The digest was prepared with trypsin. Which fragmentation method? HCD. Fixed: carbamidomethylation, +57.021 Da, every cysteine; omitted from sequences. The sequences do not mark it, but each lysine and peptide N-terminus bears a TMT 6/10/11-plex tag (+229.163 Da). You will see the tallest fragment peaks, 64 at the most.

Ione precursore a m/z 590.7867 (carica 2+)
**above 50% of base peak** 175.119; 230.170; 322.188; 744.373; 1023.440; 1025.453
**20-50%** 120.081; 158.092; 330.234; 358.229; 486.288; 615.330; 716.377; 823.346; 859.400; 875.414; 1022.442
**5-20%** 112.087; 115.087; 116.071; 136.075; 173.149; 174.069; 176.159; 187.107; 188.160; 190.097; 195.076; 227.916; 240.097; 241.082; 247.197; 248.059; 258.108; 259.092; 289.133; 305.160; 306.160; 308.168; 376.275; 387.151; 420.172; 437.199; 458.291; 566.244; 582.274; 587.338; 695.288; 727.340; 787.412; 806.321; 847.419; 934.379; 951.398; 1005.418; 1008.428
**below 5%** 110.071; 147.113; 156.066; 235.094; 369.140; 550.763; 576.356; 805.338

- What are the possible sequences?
  QQEEMMR
Probability correct: 0.99

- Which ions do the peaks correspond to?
    175.119 y1
  744.373 b4
  230.170 tag ion
  615.330 b3
  358.229 b1
  158.092 y1-NH3
  875.414 b5
  486.288 b2
  716.377 a4
  330.234 a1
  823.346 y6
  437.199 y3
  566.244 y4
  289.133 y2-NH3
  587.338 a3
  112.087 immonium R-NH3
  258.108 int(QE)
  582.274 p-NH3²⁺
  695.288 y5
  387.151 int(QEE)
  847.419 a5
  458.291 a2
  241.082 int(EE-H2O)
  420.172 y3-NH3
  240.097 int(QE-H2O)
  806.321 y6-NH3
  259.092 int(EE)
  306.160 y2
  727.340 b4-NH3
  369.140 int(QEE-H2O)
  805.338 y6-H2O

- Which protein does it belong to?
  Non-POU domain-containing octamer-binding protein (NONO, Q15233), residues 358 to 364.

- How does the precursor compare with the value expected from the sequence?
  Error in ppm: +0.8 (calculated m/z 590.7862).

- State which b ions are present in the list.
  b1, b2, b3, b4 and b5.